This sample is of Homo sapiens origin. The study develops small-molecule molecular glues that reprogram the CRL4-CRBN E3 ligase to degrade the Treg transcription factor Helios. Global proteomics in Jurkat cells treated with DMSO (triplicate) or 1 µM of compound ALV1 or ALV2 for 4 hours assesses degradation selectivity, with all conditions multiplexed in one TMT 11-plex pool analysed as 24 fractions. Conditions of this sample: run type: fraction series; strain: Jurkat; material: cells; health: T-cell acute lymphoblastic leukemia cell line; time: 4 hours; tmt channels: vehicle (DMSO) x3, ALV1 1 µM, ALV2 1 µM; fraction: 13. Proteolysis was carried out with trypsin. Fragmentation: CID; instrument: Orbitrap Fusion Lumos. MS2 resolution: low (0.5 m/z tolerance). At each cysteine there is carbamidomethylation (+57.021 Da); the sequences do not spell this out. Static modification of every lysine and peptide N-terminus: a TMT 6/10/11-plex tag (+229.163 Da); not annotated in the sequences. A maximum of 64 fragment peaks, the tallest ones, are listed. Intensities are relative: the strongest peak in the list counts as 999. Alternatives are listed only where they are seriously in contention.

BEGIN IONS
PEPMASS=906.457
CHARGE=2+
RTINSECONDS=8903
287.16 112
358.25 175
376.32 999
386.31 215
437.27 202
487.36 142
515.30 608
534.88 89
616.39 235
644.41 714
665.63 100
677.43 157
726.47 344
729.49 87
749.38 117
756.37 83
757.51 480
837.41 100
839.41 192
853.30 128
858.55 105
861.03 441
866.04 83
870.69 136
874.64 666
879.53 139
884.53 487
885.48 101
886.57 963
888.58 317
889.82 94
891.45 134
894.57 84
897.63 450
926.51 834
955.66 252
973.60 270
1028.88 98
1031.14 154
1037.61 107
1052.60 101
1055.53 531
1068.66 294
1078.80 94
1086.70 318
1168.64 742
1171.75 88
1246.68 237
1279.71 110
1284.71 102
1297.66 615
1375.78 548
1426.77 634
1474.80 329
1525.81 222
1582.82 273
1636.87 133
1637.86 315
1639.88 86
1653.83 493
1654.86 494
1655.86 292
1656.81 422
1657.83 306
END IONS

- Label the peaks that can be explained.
  287.16 [b1], 358.25 [a2], 386.31 [b2], 437.27 [y3], 487.36 [a3], 515.30 [b3], 616.39 [a4], 644.41 [b4], 726.47 [y5], 729.49 [a5], 757.51 [b5], 839.41 [y6], 858.55 [a6], 886.57 [b6], 897.63 [parent-18(2+)], 926.51 [y7], 955.66 [b7-18], 973.60 [b7], 1037.61 [y8-18], 1055.53 [y8], 1068.66 [b8-18], 1086.70 [b8], 1168.64 [y9], 1246.68 [b9], 1279.71 [y10-18], 1297.66 [y10], 1375.78 [b10], 1426.77 [y11], 1474.80 [b11], 1525.81 [y12], 1637.86 [b12]

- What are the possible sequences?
  GVEELESLCEVYR (99%)

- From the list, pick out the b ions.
  b1, b2, b3, b4, b5, b6, b7, b8, b9, b10, b11 and b12.

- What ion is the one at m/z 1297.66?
  The peak at m/z 1297.66 comes from y10, that is, the last 10 residues (ELESLCEVYR), charge 1+.

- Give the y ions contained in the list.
  y3, y5, y6, y7, y8, y9, y10, y11 and y12.

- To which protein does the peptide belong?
  Centromere protein F (CENPF, P49454), residues 1548 to 1560.